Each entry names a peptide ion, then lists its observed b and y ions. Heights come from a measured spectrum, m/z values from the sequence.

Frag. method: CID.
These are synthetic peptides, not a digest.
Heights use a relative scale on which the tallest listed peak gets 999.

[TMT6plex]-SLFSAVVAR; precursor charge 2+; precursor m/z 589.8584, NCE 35
[175.1190,160] y1; [246.1561,40] y2; [317.2022,270] b1; [345.2245,60] y3; [430.2863,270] b2; [431.7609,40] y8++;
[444.2929,80] y4; [515.3300,90] y5; [577.3547,180] b3; [602.3621,230] y6; [664.3867,170] b4; [735.4238,709] b5;
[749.4304,450] y7; [834.4922,999] b6; [862.5145,400] y8; [933.5607,539] b7; [1004.5978,509] b8

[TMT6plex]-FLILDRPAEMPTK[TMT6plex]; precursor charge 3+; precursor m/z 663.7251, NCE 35
[287.6917,10] y3++; [376.2757,30] y1; [377.2386,40] b1; [477.3234,20] y2; [490.3227,60] b2; [494.3131,110] b6++;
[574.3762,120] y3; [579.8287,200] y8++; [603.4067,50] b3; [637.3422,10] y9++; [642.8793,999] b9++; [693.8843,50] y10++;
[705.4167,70] y4; [708.3995,40] b10++; [716.4908,30] b4; [750.4263,70] y11++; [807.4498,70] b12++; [831.5178,120] b5;
[834.4592,20] y5; [1002.5491,70] y7

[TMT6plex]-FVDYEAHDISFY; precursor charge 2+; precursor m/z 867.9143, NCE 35
[476.3070,10] b2; [546.2716,90] b7++; [591.3340,140] b3; [603.7851,999] b8++; [660.3271,639] b9++; [703.8431,340] b10++;
[754.3973,80] b4; [777.3773,120] b11++; [781.3515,40] y6; [852.3887,30] y7; [883.4399,120] b5; [954.4770,150] b6;
[1091.5359,70] b7; [1144.4945,60] y9; [1206.5629,40] b8; [1319.6470,20] b9

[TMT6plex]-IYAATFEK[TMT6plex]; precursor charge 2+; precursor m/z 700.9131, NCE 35
[343.2543,470] b1; [376.2757,380] y1; [377.2209,60] y4++; [505.3183,250] y2; [506.3176,420] b2; [577.3547,380] b3;
[648.3918,380] b4; [652.3867,310] y3; [749.4395,220] b5; [753.4344,400] y4; [824.4716,460] y5; [895.5087,430] y6;
[896.5079,200] b6; [1025.5505,330] b7; [1058.5720,999] y7

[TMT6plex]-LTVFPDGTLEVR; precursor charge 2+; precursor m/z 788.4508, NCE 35
[274.1874,140] y2; [343.2543,130] b1; [444.3019,180] b2; [516.3140,20] y4; [543.3704,260] b3; [674.3832,999] y6;
[690.4388,340] b4; [886.4629,260] y8; [902.5185,669] b6; [959.5400,10] b7; [1033.5312,250] y9; [1060.5876,40] b8;
[1132.5997,100] y10; [1173.6716,30] b9; [1233.6473,220] y11; [1302.7142,200] b10; [1401.7827,50] b11